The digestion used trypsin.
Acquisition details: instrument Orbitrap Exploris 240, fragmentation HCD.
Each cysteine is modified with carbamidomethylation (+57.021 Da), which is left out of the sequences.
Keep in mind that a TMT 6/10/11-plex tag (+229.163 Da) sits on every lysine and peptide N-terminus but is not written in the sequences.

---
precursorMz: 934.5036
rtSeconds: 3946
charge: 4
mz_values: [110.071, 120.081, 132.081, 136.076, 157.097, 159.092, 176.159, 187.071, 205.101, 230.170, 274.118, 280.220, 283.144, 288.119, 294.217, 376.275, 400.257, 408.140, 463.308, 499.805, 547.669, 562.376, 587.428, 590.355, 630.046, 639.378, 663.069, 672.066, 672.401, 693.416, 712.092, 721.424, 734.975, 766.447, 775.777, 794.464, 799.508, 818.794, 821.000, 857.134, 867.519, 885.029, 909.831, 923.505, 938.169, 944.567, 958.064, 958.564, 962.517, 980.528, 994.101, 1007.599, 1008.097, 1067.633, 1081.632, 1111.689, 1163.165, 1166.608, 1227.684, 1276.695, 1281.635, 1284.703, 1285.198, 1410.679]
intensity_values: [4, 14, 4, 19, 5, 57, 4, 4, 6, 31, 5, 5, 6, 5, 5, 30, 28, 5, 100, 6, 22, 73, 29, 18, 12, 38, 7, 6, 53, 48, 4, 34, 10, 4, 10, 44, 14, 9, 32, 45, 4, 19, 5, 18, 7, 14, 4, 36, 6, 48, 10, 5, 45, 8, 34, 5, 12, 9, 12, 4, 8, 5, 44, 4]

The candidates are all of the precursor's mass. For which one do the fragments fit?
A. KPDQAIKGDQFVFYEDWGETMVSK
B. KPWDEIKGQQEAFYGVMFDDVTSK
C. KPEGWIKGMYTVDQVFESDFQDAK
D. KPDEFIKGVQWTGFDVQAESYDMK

A - KPDQAIKGDQFVFYEDWGETMVSK. Looking at matched b and y ions, we get 34 for A, 4 for B, 4 for C and 5 for D.

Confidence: 99%
Interpreted peaks: 463.308 (y2), 562.376 (y3), 159.092 (imm(W)), 672.401 (b12^3), 693.416 (y4), 980.528 (y7), 857.134 (b16^3), 1008.097 (b12^2), 794.464 (y5), 1285.198 (b16^2), 639.378 (b11^3), 958.564 (b11^2), 721.424 (b13^3), 1081.632 (b13^2), 821.000 (b9^2), 230.170 (whole tag), 376.275 (y1), 587.428 (b1), 400.257 (b3^2), 547.669 (b9^3), 136.076 (imm(Y)), 885.029 (b10^2), 590.355 (b10^3), 923.505 (y6), 799.508 (b3), 120.081 (imm(F)), 1227.684 (b15^2), 1163.165 (b14^2), 775.777 (b14^3), 734.975 (b7^2), 818.794 (b15^3), 1166.608 (y8), 1281.635 (y9), 938.169 (b18^3), 962.517 (y7-H2O), 499.805 (b5^2), 294.217 (b1^2), 288.119 (internal GET), 408.140 (internal YED), 1111.689 (b6), 1410.679 (y10), 187.071 (internal GE), 1276.695 (b16-NH3^2)